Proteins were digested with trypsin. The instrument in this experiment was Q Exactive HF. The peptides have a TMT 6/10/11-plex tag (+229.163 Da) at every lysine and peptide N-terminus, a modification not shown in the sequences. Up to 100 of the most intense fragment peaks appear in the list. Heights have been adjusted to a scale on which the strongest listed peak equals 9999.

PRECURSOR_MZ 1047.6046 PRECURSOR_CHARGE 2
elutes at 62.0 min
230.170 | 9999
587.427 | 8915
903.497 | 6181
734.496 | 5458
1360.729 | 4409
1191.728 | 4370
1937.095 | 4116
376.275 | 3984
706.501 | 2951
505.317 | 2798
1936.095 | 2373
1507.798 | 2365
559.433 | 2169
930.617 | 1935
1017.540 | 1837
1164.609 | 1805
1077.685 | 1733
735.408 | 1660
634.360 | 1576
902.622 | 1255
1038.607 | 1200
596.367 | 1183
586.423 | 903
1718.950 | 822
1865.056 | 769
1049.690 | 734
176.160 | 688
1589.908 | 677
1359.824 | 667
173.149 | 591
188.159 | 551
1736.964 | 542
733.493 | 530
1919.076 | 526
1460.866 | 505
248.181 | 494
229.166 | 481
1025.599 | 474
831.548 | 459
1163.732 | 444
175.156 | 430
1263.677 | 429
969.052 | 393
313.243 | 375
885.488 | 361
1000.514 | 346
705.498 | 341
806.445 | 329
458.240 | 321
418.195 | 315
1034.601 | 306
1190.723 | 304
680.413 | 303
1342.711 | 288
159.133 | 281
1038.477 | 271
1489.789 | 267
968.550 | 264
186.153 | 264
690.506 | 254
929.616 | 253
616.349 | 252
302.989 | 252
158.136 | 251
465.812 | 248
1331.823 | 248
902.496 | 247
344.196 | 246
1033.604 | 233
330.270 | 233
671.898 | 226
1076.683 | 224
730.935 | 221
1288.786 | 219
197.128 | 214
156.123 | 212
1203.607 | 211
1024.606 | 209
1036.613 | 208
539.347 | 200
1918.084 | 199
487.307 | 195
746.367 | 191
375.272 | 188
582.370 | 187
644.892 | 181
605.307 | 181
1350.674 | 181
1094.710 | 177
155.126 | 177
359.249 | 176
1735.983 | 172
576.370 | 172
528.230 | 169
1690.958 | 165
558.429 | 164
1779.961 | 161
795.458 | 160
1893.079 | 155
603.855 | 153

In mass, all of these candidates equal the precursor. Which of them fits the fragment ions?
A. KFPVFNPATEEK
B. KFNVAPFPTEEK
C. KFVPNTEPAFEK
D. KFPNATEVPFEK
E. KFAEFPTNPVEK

(A)
Match counts for b and y ions: 27 for A, 15 for B, 11 for C, 11 for D and 9 for E.

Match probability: 99%
Marked peaks: PV internal 197.128, tag ion 230.170, FPV internal 344.196, y1-NH3 359.249, y1 376.275, PVFN internal 458.240, y2-H2O 487.307, y2 505.317, PATEE internal 528.230, a1 559.433, b1 587.427, b6++ 596.367, y3-H2O 616.349, y3 634.360, b7++ 644.892, b8-NH3++ 671.898, b8++ 680.413, a2 706.501, b9++ 730.935, b2 734.496, y4 735.408, b10++ 795.458, y5 806.445, b3 831.548, y6-H2O 885.488, a4 902.622, y6 903.497, b4 930.617, y7-NH3 1000.514, y7 1017.540, parent-H2O++ 1038.607, a5 1049.690, b5 1077.685, a6 1163.732, y8 1164.609, b6 1191.728, y9 1263.677, b7 1288.786, a8 1331.823, y10-H2O 1342.711, b8 1359.824, y10 1360.729, b9 1460.866, y11-H2O 1489.789, y11 1507.798, b10 1589.908, a11 1690.958, b11 1718.950